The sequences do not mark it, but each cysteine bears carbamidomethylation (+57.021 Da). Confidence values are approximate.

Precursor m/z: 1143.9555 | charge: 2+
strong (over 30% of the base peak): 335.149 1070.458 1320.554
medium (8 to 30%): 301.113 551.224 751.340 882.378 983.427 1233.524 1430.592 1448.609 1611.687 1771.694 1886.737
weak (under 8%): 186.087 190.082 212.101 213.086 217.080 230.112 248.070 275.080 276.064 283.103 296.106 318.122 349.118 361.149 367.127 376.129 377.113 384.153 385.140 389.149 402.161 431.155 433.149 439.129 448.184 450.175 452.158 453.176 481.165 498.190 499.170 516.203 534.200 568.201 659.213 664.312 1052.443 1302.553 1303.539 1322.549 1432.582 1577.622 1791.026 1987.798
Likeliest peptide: N(+0.98)GQTNCYQSYSTMSITDCR [95%]
Formula: C90H139N27O37S3; Calculated mass: 2285.8987 Da; Explained intensity: 91%; Protein match: Ribonuclease pancreatic (RNASE1, P61823); Position in protein: 93-111; Organism: Bos taurus; Precursor neutral mass: 2285.896 Da
Peak labels: [(335.15, "y2"), (450.18, "y3"), (551.22, "y4"), (664.31, "y5"), (751.34, "y6"), (882.38, "y7"), (983.43, "y8"), (1070.46, "y9"), (1233.52, "y10"), (1320.55, "y11"), (1448.61, "y12"), (1611.69, "y13"), (1771.69, "y14"), (301.11, "b3"), (402.16, "b4"), (516.20, "b5"), (318.12, "y2-NH3"), (433.15, "y3-NH3"), (534.20, "y4-NH3"), (1052.44, "y9-H2O"), (1302.55, "y11-H2O"), (1303.54, "y11-NH3"), (1430.59, "y12-H2O"), (283.10, "b3-H2O"), (384.15, "b4-H2O"), (498.19, "b5-H2O"), (659.21, "b6-NH3"), (186.09, "internal GQ"), (212.10, "internal QT-H2O"), (217.08, "internal TD"), (230.11, "internal QT"), (248.07, "internal DC-CO"), (275.08, "internal NC"), (276.06, "internal DC"), (376.13, "internal TNC"), (377.11, "internal TDC"), (452.16, "internal CYQ")]

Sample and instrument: Species of origin: Homo sapiens. Conditions of this sample: strain: SupT1; material: virion RNA interactome capture eluate (oligo(dT) capture of purified viral particles). Proteins were subjected to digestion with trypsin. For these measurements the instrument was Q Exactive. Where isotope peaks gave a fragment's charge, it was converted to its singly charged m/z.